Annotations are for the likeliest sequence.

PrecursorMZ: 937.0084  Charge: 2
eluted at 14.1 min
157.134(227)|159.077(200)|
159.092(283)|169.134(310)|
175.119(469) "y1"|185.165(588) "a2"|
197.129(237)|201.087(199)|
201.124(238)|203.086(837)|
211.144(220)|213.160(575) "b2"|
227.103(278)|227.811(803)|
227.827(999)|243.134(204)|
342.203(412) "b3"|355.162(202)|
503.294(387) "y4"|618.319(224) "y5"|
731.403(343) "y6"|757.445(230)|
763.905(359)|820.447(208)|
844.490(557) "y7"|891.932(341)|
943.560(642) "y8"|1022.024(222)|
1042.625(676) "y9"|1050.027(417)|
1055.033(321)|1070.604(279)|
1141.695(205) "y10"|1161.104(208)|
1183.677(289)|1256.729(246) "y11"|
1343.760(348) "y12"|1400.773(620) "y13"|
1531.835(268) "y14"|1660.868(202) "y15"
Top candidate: LVEMGSDVVVLLDNITR (prob. 99%)
Error: -0.2 ppm
Bonds covered: 13 of 16
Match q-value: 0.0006
Observed mass: 1872.002 Da
Stretches of unproven order: L1-V2, N14-T16

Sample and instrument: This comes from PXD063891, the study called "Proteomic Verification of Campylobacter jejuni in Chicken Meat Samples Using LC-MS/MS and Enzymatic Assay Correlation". Experimental condition: material: bacterial colonies isolated from retail chicken meat; medium: selective agar, microaerobic, 37 °C; extract: whole-cell lysate, in-gel trypsin digest. The enzyme used for digestion was trypsin. Mass spectrometer used: Orbitrap Exploris 240.